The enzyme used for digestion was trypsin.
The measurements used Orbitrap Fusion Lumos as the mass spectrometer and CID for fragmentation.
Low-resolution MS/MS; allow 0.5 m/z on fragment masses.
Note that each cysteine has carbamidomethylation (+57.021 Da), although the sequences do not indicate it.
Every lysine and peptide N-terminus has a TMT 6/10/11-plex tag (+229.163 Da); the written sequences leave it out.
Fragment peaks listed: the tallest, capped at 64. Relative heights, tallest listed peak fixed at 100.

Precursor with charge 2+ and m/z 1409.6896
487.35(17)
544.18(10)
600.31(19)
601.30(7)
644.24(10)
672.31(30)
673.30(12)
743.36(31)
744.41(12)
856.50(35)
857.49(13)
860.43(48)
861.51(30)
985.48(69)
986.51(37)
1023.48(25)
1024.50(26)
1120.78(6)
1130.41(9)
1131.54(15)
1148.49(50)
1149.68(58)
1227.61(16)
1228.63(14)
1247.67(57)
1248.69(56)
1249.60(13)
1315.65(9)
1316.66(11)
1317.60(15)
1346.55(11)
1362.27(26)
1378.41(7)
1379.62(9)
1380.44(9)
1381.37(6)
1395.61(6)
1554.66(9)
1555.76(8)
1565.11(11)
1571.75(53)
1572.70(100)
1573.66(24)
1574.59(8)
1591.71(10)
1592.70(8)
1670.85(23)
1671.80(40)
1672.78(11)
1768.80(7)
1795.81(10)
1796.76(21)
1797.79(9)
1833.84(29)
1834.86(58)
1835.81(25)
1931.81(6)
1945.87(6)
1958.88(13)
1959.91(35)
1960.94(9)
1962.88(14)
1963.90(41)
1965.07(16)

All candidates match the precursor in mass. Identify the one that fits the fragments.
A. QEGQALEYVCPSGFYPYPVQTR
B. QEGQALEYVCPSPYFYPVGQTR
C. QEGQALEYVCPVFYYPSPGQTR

A = QEGQALEYVCPSGFYPYPVQTR.

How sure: 0.99
Explained peaks: b2 487.35, b3 544.18, y5 600.31, y5 iso1 601.30, a4 644.24, b4 672.31, b4 iso1 673.30, b5 743.36, b5 iso1 744.41, b6 856.50, b6 iso1 857.49, y7 860.43, y7 iso1 861.51, b7 985.48, b7 iso1 986.51, y8 1023.48, b8-H2O 1130.41, b8-NH3 1131.54, b8 1148.49, y10 1227.61, y10 iso1 1228.63, b9 1247.67, a10 1379.62, y13-NH3 1554.66, y13-NH3 iso1 1555.76, y13 1571.75, b12 1591.71, b12 iso1 1592.70, y14 1670.85, b14 1795.81, y15 1833.84, y16-NH3 1945.87, b15 1958.88, y16 1962.88